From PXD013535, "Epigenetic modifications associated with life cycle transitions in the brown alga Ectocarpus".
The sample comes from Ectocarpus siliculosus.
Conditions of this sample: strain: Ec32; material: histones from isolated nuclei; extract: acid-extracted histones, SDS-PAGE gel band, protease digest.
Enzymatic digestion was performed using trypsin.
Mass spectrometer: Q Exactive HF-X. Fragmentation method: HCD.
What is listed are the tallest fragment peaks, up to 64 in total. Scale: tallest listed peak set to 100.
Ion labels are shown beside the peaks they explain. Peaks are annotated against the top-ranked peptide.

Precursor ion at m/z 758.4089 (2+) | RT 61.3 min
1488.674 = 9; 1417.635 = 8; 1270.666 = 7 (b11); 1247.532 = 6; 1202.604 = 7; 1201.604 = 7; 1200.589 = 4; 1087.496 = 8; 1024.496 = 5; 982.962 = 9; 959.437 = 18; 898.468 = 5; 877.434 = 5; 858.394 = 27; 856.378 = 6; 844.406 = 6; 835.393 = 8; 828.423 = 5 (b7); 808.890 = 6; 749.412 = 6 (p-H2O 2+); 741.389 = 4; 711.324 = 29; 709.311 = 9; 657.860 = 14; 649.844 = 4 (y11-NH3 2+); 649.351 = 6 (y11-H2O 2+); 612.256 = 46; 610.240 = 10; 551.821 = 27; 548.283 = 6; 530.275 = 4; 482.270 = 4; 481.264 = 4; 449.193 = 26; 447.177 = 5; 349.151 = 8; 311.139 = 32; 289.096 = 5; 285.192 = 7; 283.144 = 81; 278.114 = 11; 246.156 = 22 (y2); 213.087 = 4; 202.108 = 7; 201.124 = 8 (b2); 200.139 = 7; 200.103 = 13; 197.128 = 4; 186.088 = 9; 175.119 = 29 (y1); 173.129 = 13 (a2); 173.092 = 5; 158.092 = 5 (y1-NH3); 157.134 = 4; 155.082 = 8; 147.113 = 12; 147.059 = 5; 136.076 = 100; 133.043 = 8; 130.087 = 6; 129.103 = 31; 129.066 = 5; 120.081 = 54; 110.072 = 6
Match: SIRDVQEILSEAR
P(correct): 0.90
Lower-ranked matches: none in contention
Modifications: none | Molecular formula: C63H110N20O23 | Calculated mass: 1514.8053 Da | Matched intensity: 12% | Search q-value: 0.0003 | Taxon: Ectocarpus siliculosus | Observed mass: 1514.803 Da